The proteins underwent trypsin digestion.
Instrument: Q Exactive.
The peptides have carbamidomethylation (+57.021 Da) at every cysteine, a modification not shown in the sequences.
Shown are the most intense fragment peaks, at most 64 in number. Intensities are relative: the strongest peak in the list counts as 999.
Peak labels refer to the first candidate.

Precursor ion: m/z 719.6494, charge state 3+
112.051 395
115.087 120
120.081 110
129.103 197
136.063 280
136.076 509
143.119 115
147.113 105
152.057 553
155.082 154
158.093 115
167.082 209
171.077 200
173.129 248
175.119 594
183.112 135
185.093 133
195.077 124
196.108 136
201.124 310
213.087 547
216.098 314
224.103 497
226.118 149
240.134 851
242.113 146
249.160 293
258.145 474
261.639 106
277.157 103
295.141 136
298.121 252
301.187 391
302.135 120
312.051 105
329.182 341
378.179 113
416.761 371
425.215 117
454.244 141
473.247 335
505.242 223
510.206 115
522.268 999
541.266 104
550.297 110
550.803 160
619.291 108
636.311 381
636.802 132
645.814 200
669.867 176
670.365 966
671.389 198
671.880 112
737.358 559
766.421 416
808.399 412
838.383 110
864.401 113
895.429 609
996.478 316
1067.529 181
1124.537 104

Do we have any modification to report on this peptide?
Yes, as follows: phosphorylation on S9.

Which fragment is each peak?
y1 +R 175.119
y3 +SY 425.215
y4 +P 522.268
y4²⁺ 261.639
y5 +N 636.311
y6 +T 737.358
y7 +A 808.399
y8 +S 895.429
y9 +T 996.478
y11 +GA 1124.537
b2 +LS 201.124
b3 +G 258.145
b4 +A 329.182
b6 +PD 541.266
y1-NH3 158.093
y4-NH3 505.242
y5-NH3 619.291
y13-H3PO4²⁺ 645.814
b2-H2O 183.112
b3-H2O 240.134
b9-H3PO4 838.383
a2 173.129
a4 301.187
int PG 155.082
int PS-H2O 167.082
int PS 185.093
int PD 213.087
int TN 216.098
int GAP 226.118
imm(Y) 136.076

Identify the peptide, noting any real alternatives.
LSGAPDPMS[+79.9663]PGATSATNPSYR - very high, 99%